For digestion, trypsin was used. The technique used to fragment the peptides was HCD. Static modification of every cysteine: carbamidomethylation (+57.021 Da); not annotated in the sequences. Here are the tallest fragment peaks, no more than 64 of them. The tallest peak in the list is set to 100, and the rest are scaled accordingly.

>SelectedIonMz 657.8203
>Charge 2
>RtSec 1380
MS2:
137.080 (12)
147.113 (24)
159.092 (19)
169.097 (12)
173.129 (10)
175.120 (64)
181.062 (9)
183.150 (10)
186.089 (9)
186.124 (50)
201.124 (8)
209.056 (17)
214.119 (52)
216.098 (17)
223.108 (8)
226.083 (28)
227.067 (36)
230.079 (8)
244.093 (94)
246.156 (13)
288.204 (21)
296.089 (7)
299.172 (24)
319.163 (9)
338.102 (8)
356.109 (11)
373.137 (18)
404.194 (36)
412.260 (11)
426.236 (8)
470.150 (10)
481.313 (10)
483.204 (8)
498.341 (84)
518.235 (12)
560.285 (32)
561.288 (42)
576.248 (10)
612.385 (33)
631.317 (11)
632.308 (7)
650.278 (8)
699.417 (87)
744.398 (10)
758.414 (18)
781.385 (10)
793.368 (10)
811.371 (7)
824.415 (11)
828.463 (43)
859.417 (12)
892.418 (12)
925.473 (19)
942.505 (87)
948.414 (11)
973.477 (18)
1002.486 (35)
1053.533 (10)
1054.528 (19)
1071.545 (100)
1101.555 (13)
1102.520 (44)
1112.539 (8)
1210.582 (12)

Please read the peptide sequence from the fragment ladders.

The precursor ion (m/z 657.8203, charge 2+) has a neutral mass of 1313.626 Da.

y series, read from the C-terminus, starting from water plus a proton (19.018):
y1 175.120: +156.102 = R
y2 288.204: +113.084 = L/I
y4 498.341: +210.137 = a gap that fits L/I + P (order open)
y5 612.385: +114.044 = N
y6 699.417: +87.032 = S
y7 828.463: +129.046 = E
y8 942.505: +114.042 = N
y9 1071.545: +129.040 = E
Step from the final y ion to the whole peptide (MH+): 243.09 = a gap that fits D + Q, or E + N, or G + W (order open)

b ions read from the N-terminal end; the starting point is a proton (1.007):
b2 244.093: +243.086 = a gap that fits D + Q, or E + N, or G + W (order open)
b3 373.137: +129.044 = E

Together the steps give {243.086}ENESN{210.137}LR, with each open stretch written as its mass. Mass does not tell L from I, so L stands for either.

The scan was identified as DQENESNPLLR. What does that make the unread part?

DQ weighs 243.086, for the gap of 243.086.
PL weighs 210.137, for the gap of 210.137.
The peptide's calculated mass is 1313.621 Da.

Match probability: 99%
Fragment assignments:
y1	175.120
a2	216.098
b2-H2O	226.083
b2-NH3	227.067
b2	244.093
y2	288.204
b3-NH3	356.109
b3	373.137
b4-NH3	470.150
y4-NH3	481.313
y4	498.341
y5	612.385
y6	699.417
y7	828.463
y8-NH3	925.473
y8	942.505
y9-H2O	1053.533
y9-NH3	1054.528
y9	1071.545